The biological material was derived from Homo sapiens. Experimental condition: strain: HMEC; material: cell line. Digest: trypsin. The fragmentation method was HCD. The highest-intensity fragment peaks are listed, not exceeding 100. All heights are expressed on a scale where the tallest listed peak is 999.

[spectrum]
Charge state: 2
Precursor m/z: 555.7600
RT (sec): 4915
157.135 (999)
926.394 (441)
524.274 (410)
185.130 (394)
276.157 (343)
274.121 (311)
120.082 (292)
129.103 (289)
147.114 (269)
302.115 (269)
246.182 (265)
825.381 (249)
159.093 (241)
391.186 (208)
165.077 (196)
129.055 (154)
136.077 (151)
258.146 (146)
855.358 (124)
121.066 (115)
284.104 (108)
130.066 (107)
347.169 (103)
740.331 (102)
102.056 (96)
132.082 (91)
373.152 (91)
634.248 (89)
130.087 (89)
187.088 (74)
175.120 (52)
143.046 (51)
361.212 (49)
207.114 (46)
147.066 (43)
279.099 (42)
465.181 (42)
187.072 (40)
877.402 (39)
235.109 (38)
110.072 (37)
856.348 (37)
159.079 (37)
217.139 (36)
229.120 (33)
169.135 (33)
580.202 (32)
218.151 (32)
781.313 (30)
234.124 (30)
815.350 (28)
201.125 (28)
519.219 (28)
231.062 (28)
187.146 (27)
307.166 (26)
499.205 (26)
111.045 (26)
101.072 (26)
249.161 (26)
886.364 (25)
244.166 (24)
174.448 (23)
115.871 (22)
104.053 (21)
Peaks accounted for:
147.114,y1 +K
276.157,y2 +E
391.186,y3 +N(deam)
740.331,y5 +WY
855.358,y6 +D
926.394,y7 +A
185.130,b2 +AI
129.103,y1-H2O
130.087,y1-NH3
258.146,y2-H2O
157.135,a2
187.072,internal AD
274.121,internal DW-CO
279.099,internal YN(deam)
302.115,internal DW
373.152,internal ADW
465.181,internal DWY
102.056,immonium E
136.077,immonium Y
159.093,immonium W
Assignment: AIADWYN(deam)EK
Confidence in the match: firm
Molecular formula: C51H71N11O17
Precursor error: +2.3 ppm
Share of listed intensity explained: 59%
Backbone bonds with an ion: 6 of 8
Protein: RNA-binding protein RO60 (RO60, P10155)
Taxon: Homo sapiens
Observed mass: 1109.505 Da
Order taken from the database: A1-I2, W5-Y6